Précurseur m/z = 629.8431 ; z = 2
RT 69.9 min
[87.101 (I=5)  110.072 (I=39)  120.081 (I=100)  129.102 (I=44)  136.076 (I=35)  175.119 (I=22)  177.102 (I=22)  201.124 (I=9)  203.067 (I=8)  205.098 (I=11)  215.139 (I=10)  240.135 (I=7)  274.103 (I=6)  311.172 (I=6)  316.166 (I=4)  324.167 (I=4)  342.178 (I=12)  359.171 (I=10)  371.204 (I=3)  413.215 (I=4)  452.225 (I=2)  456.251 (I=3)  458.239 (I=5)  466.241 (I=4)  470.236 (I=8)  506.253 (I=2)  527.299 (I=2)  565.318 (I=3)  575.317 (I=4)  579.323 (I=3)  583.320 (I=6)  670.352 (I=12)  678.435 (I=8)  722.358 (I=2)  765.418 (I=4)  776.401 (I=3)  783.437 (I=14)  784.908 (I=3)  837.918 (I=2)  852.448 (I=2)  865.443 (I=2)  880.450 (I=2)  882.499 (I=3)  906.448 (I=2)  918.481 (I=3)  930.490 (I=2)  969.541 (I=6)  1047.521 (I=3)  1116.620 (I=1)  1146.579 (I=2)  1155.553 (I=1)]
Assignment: AAFSVLSLGAHSV
Match confidence: 0.99
Modifications: none | Mass error: -0.1 ppm | Backbone bonds with an ion: 9 of 12 | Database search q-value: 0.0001 | Source protein: Homeobox protein Nkx-6.3 (Nkx6-3, Q3UHX8) | Residues the ladder does not order: H11-V13
Fragment ions: {"imm(H)": 110.072, "imm(F)": 120.081, "LS internal": 201.124, "y3-18": 324.167, "y3": 342.178, "b4-18": 359.171, "y4": 413.215, "y5-18": 452.225, "b5-18": 458.239, "y5": 470.236, "y6-18": 565.318, "y6": 583.320, "y7": 670.352, "y8-18": 765.418, "y8": 783.437, "y9": 882.499, "y10": 969.541, "y11": 1116.620}

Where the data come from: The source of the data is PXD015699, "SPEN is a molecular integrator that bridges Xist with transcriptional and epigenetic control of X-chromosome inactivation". Organism: Mus musculus. Experimental condition: material: nuclear extract; extract: GFP-trap immunoprecipitate. The digestion used trypsin. The instrument in this experiment was Q Exactive HF-X; ions were fragmented by HCD.